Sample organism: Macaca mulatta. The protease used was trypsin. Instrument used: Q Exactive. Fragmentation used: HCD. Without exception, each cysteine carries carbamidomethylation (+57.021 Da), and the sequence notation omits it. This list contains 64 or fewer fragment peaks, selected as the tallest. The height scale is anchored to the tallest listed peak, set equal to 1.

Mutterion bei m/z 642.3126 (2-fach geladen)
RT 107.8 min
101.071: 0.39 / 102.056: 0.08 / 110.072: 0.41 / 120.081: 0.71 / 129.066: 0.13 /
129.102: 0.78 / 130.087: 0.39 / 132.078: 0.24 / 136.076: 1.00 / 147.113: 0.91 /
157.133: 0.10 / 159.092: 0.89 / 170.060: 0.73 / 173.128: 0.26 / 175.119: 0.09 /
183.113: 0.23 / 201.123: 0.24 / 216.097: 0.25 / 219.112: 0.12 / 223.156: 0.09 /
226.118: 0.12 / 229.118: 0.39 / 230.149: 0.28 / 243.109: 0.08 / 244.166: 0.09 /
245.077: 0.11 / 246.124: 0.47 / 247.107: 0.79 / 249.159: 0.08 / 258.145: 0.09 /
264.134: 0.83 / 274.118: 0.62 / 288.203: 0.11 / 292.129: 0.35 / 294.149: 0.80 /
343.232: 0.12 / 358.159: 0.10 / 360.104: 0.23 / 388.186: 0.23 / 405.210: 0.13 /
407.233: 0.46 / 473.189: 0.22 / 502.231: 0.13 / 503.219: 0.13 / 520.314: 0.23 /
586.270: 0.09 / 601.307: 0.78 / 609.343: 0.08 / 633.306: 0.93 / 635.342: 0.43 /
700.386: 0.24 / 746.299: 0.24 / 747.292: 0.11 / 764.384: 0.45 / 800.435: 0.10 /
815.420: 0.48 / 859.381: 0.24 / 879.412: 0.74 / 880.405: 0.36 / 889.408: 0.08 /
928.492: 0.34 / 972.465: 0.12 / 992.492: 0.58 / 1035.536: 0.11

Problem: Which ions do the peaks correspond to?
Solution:
147.113,y1
294.149,y2
407.233,y3
520.314,y4
635.342,y5
764.384,y6
879.412,y7
992.492,y8
292.129,b2
405.210,b3
129.102,y1-H2O
130.087,y1-NH3
230.149,y2-CH4SO
343.232,y3-CH4SO
700.386,y6-CH4SO
928.492,y8-CH4SO
274.118,b2-H2O
388.186,b3-NH3
502.231,b4-H2O
503.219,b4-NH3
746.299,b6-H2O
747.292,b6-NH3
859.381,b7-H2O
972.465,b8-H2O
101.071,a1
264.134,a2
633.306,precursor-H2O^2
201.123,internal-LD-CO
229.118,internal-LD
245.077,internal-DE
358.159,internal-LDE
360.104,internal-DED
473.189,internal-LDED
102.056,imm(E)
136.076,imm(Y)

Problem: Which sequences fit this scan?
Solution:
1) QYLDEDLLM(ox)K (99%)

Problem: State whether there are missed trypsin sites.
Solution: No.

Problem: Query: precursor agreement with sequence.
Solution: The calculated m/z comes out at 642.3130, for an error of -0.7 ppm.

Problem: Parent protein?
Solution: Secretogranin-2 (SCG2, F6ZTY9), residues 583 to 592 (shared; other genes: 1).